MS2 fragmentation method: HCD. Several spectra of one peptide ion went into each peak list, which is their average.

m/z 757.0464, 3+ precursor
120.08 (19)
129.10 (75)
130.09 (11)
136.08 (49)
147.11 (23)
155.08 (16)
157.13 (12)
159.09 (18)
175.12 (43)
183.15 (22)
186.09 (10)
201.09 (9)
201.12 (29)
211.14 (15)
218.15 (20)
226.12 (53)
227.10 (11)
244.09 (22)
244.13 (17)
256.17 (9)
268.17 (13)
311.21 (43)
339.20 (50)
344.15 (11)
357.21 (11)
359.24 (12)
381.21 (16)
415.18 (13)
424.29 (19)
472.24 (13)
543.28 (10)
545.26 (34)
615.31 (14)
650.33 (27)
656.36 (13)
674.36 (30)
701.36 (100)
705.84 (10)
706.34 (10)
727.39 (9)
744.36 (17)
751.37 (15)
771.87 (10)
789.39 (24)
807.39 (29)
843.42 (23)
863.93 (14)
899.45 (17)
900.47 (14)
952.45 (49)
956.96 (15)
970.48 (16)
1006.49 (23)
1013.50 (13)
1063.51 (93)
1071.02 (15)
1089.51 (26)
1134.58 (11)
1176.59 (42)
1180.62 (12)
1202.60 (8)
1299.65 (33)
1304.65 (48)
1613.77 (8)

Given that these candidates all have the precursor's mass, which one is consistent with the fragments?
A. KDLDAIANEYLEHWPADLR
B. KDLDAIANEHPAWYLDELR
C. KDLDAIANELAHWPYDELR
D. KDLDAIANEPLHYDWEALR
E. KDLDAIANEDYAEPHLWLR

Choice D, KDLDAIANEPLHYDWEALR. Matched b and y ions by option: 18 for A, 18 for B, 18 for C, 26 for D and 18 for E.

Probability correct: 0.99
Marked peaks: 136.08 [immonium Y] | 159.09 [immonium W] | 175.12 [y1] | 183.15 [internal PL-CO] | 186.09 [internal AN] | 201.09 [internal EA] | 211.14 [internal PL] | 226.12 [b2-H2O] | 227.10 [b2-NH3] | 244.09 [internal NE] | 244.13 [b2] | 256.17 [internal AIA] | 339.20 [b3-H2O] | 344.15 [internal DLD] | 357.21 [b3] | 359.24 [y3] | 415.18 [internal DLDA] | 472.24 [b4] | 543.28 [b5] | 545.26 [y8 2+] | 650.33 [y10 2+] | 656.36 [b6] | 674.36 [y5] | 705.84 [y11-H2O 2+] | 706.34 [y11-H2O 2+ isotope] | 727.39 [b7] | 751.37 [precursor-NH3 3+] | 771.87 [y12 2+] | 789.39 [y6] | 807.39 [y13 2+] | 863.93 [y14 2+] | 899.45 [y15 2+] | 952.45 [y7] | 956.96 [y16 2+] | 970.48 [b9] | 1013.50 [y17 2+] | 1071.02 [y18 2+] | 1089.51 [y8] | 1180.62 [b11] | 1202.60 [y9] | 1299.65 [y10] | 1613.77 [y13]